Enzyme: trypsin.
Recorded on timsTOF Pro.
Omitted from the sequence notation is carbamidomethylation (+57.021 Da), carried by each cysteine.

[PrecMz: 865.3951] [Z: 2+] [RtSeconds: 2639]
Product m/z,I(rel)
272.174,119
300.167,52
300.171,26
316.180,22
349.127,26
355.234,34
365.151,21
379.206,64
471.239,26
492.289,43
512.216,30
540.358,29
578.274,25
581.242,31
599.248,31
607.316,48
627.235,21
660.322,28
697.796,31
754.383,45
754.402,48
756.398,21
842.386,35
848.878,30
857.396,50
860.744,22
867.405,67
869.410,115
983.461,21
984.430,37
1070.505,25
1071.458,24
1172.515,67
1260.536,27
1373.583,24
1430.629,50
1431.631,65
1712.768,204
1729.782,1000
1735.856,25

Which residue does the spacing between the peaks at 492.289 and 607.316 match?
Taking the difference yields 115.027, in agreement with aspartate (D), residue mass 115.027.

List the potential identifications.
WLGNSTSDN[+0.9840]FDLFGR - high, 99%

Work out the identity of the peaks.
{"272.174": "a2", "869.410": "y7", "1172.515": "y10", "1431.631": "y13 isotope", "379.206": "y3", "1430.629": "y13", "607.316": "y5", "754.383": "y6", "492.289": "y4", "984.430": "y8", "471.239": "b4", "300.171": "b2", "1071.458": "y9", "1373.583": "y12"}

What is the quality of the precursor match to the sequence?
From the calculated m/z, 865.3945, an error of +0.7 ppm follows.

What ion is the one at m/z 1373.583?
m/z 1373.583, ion y12, the last 12 residues (NSTSDNFDLFGR), charge 1+.

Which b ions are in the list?
b2 and b4.

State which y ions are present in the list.
y3, y4, y5, y6, y7, y8, y9, y10, y12 and y13.